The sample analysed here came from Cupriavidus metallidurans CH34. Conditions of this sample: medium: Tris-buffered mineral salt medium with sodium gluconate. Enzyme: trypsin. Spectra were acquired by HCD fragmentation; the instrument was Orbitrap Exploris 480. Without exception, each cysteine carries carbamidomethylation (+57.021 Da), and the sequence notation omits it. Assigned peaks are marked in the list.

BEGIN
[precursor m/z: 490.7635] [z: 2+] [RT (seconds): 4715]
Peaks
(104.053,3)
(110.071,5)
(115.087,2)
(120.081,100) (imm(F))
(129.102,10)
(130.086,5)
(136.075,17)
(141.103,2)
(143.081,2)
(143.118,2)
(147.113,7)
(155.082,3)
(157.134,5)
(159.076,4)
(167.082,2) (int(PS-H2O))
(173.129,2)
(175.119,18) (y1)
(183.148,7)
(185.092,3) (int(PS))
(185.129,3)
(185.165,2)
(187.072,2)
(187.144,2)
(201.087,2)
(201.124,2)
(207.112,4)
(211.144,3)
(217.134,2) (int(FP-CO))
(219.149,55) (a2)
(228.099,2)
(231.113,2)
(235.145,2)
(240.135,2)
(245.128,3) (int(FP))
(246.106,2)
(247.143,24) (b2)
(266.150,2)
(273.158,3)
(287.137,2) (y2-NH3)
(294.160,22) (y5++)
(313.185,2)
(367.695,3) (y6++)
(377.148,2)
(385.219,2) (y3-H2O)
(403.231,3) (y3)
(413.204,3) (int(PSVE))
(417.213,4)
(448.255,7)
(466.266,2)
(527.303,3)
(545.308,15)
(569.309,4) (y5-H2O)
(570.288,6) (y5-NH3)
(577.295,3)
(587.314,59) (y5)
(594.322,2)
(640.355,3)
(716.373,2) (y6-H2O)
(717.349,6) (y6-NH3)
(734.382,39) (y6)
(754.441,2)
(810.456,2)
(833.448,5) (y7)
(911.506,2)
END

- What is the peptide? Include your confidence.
  1. FVFPSVER	99%

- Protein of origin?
  Phosphopantetheine adenylyltransferase (coaD, Q1LRQ5), residues 144 to 151.

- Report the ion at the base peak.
  Peak at m/z 120.081, assigned imm(F): the immonium ion of phenylalanine.

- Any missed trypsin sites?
  Missed sites: 0.

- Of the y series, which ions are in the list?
  y1, y3, y5, y6 and y7.